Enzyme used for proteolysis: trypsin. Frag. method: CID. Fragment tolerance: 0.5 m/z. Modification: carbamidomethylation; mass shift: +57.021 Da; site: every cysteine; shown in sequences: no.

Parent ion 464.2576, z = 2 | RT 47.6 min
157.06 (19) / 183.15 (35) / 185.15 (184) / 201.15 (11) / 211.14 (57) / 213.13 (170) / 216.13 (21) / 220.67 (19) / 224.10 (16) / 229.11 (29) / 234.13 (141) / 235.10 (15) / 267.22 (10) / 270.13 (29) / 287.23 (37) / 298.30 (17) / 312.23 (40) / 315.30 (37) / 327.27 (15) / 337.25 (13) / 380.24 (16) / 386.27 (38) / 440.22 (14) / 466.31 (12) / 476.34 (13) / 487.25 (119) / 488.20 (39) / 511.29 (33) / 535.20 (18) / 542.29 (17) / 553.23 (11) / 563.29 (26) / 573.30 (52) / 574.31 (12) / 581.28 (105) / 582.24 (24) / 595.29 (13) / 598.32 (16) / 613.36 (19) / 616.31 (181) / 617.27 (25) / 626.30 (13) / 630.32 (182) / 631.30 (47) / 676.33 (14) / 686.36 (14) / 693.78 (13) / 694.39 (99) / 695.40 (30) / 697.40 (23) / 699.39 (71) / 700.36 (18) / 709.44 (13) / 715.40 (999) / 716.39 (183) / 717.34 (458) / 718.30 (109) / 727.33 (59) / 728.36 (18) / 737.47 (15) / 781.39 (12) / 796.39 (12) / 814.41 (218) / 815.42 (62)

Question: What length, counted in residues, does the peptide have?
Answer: 9 residues in total.

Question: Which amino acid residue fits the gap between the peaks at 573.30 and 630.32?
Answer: Delta = 57.02; match: glycine (G) (residue mass 57.02).

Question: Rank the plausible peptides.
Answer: IPSGPIESK - probable

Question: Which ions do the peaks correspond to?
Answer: 717.34 -> y7, 814.41 -> y8, 630.32 -> y6, 234.13 -> y2, 718.30 -> y7 M+1, 694.39 -> b7, 699.39 -> y7-H2O, 815.42 -> y8 M+1, 211.14 -> b2, 573.30 -> y5, 631.30 -> y6 M+1, 287.23 -> y5 2+, 183.15 -> a2, 695.40 -> b7 M+1, 270.13 -> a3, 216.13 -> y2-H2O, 574.31 -> y5 M+1

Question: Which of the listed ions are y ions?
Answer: y2, y5, y6, y7 and y8.

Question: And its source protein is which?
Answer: succinate dehydrogenase (sdhA, Q6MRQ0, Bdellovibrio bacteriovorus), residues 9 to 17.